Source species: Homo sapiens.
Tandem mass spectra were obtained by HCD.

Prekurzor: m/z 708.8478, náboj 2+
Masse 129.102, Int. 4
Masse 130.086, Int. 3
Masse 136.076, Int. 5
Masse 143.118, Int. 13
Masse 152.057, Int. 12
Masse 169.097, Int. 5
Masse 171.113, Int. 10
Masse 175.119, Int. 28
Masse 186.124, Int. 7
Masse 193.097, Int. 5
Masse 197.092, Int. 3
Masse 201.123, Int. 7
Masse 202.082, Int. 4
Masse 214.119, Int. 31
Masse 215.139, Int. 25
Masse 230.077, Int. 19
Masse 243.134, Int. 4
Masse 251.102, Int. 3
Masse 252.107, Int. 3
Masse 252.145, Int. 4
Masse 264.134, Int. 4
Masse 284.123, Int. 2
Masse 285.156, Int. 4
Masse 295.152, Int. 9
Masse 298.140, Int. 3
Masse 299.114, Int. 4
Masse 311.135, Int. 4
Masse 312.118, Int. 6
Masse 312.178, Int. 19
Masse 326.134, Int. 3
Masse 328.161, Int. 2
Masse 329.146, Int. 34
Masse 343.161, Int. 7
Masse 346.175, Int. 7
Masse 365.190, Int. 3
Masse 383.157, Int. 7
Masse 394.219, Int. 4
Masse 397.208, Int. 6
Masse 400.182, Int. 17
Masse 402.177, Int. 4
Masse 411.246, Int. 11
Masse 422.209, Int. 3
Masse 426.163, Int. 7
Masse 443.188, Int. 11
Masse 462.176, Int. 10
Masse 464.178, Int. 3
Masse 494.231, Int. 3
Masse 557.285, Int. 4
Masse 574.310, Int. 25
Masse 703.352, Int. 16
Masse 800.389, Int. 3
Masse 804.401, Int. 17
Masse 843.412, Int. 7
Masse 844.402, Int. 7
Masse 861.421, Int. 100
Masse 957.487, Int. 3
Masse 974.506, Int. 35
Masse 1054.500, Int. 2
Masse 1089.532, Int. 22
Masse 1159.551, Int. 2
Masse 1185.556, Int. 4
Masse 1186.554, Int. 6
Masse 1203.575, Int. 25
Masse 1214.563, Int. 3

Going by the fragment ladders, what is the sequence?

Converting the precursor at m/z 708.8478 (2+) to neutral mass gives 1415.681 Da.

y series, C-terminal residue first, counted from water plus a proton (19.018):
y1 175.119: +156.101 = R
y2 312.178: +137.059 = H
y3 411.246: +99.068 = V
y4 574.310: +163.064 = Y
y5 703.352: +129.042 = E
y6 804.401: +101.049 = T
y7 861.421: +57.020 = G
y8 974.506: +113.085 = L/I
y9 1089.532: +115.026 = D
y10 1203.575: +114.043 = N
Interval from the last y ion to the full peptide (MH+): 213.11 = a gap that could be G + R, or N + V

With a proton (1.007) as the starting point, the b ladder from the N-terminus reads:
b2 214.119: +213.112 = a gap that could be G + R, or N + V
b3 328.161: +114.042 = N
b4 443.188: +115.027 = D

Sequence with mass gaps: <gap 213.112>NDLGTEYVHR. Any L could be I.

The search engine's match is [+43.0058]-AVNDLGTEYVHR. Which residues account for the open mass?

213.112: [+43.0058]-AV, 213.111 by calculation
Calculated mass 1415.679 Da; observed 1415.681 Da.

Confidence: high, 99%
Assignments: 175.12 = y1+, 312.18 = y2+, 411.25 = y3+, 574.31 = y4+, 703.35 = y5+, 804.40 = y6+, 861.42 = y7+, 974.51 = y8+, 1089.53 = y9+, 1203.58 = y10+, 214.12 = b2+, 328.16 = b3+, 443.19 = b4+, 295.15 = y2-NH3+, 394.22 = y3-NH3+, 557.29 = y4-NH3+, 843.41 = y7-H2O+, 844.40 = y7-NH3+, 422.21 = y7-H2O++, 957.49 = y8-NH3+, 1185.56 = y10-H2O+, 1186.55 = y10-NH3+, 311.14 = b3-NH3+, 426.16 = b4-NH3+, 186.12 = a2+, 143.12 = int. LG-CO, 171.11 = int. LG, 202.08 = int. ND-CO, 230.08 = int. ND, 329.15 = int. VND, 343.16 = int. NDL, 400.18 = int. NDLG, 136.08 = immonium Y